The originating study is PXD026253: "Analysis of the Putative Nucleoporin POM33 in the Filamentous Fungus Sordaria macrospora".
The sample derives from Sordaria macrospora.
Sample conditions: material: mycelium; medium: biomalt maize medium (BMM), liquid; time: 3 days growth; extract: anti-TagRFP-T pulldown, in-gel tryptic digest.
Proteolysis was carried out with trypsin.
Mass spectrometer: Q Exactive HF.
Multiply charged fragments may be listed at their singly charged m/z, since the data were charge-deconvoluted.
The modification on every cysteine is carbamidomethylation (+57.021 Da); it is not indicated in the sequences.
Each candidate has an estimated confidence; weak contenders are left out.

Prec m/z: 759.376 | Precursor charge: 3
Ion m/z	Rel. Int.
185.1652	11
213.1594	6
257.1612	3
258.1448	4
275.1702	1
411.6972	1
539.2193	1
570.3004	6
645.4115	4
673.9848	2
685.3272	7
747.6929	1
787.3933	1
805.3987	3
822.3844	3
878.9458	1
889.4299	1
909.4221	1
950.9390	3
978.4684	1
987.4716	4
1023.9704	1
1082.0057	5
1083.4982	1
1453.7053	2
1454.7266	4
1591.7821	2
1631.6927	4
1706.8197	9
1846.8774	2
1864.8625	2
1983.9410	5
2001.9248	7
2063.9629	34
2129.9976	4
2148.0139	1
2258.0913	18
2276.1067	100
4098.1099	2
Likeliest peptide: IVYLRPGYGSSSSSHN[Deamidated]ASHQK
Assignment confidence: firm
Explained intensity: 86% | Cleavages seen: 13 of 20 | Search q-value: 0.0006 | Protein's organism: Sordaria macrospora | Order not shown by the fragments: L4-R5, P6-S11
Peak labels:
a2: 185.1652
b2: 213.1594
y2-H2O: 257.1612
y2-NH3: 258.1448
y2: 275.1702
y7^2+: 411.6972
y5: 570.3004
b5: 645.4115
y6: 685.3272
b15-H2O^2+: 787.3933
y7: 822.3844
b17^2+: 889.4299
y8: 909.4221
y18^2+: 950.9390
y19-NH3^2+: 1023.9704
y20^2+: 1082.0057
y10: 1083.4982
b14: 1454.7266
b15: 1591.7821
y16: 1631.6927
b16: 1706.8197
b18-H2O: 1846.8774
b18: 1864.8625
b19-H2O: 1983.9410
b19: 2001.9248
y19: 2063.9629
b20: 2129.9976
p: 2276.1067